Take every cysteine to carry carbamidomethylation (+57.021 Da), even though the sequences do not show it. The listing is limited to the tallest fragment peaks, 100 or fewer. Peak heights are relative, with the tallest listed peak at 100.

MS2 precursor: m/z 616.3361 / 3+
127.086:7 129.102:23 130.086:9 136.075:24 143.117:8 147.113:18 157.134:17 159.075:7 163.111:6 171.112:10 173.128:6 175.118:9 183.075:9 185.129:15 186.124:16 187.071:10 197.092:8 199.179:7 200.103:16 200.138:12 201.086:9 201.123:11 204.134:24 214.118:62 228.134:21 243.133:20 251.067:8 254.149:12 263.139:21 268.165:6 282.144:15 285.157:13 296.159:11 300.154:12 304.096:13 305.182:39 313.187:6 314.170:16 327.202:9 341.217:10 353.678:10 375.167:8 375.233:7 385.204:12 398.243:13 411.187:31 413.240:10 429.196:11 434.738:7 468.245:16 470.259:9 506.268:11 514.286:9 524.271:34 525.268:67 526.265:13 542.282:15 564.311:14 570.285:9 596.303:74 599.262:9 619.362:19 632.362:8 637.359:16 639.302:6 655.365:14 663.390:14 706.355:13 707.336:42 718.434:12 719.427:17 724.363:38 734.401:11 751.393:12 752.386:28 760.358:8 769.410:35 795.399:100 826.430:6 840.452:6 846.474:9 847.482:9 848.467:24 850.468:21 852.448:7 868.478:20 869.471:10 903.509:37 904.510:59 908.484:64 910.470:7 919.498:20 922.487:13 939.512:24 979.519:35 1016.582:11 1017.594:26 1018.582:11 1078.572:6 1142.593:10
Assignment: EGLELLNVAIAQAGYTGK
Match confidence: near certain
Alternatives: n/a
Precursor error: +1.5 ppm; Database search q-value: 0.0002; Observed mass: 1845.986 Da; Order not fixed by the main ion series: E1-G2
Peak labels: y1 = 147.113, y2 = 204.134, y3 = 305.182, y4 = 468.245, y5 = 525.268, y5 2+ = 263.139, y6 = 596.303, y7 = 724.363, y8 = 795.399, y9 = 908.484, y10 = 979.519, b2 = 187.071, b3 = 300.154, b4 = 429.196, b5 = 542.282, b6 = 655.365, b7 = 769.410, b8 = 868.478, b9 = 939.512, y1-H2O = 129.102, y1-NH3 = 130.086, y2-H2O = 186.124, y7-H2O = 706.355, y7-NH3 = 707.336, y7-H2O 2+ = 353.678, b3-H2O = 282.144, b4-H2O = 411.187, b5-H2O = 524.271, b6-H2O = 637.359, b7-H2O = 751.393, b7-NH3 = 752.386, b8-H2O = 850.468, b9-NH3 = 922.487, a2 = 159.075, a5 = 514.286, internal-GL-CO = 143.117, internal-AI-CO = 157.134, internal-GL = 171.112, internal-AI = 185.129, internal-AQ = 200.103, internal-LN-CO = 200.138, internal-LN = 228.134, internal-LE = 243.133, internal-NVA = 285.157, internal-IAQ = 313.187, internal-LLN = 341.217, internal-GLEL = 413.240, internal-ELLN = 470.259, immonium Y = 136.075
Another precursor seems to contribute: VNIGQVIMSLR/2 at m/z 615.35, with y1 = 175.118, b2 = 214.118, b3 = 327.202, y3 = 375.233, y5 = 619.362, y8 = 903.509

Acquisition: Taxonomy: Pocillopora acuta. Pools of 10 larvae extracted with TFA and neutralised with Tris, reduced (TCEP), alkylated (chloroacetamide), trypsin-digested and C18-desalted. NanoLC on CSH C18 with a 45 min gradient, Q Exactive HF, positive ESI, Top20 DDA. The sample: material: whole larvae (pool of 10); time: stage 4 settler. Protease: trypsin. Instrument: Q Exactive HF, HCD.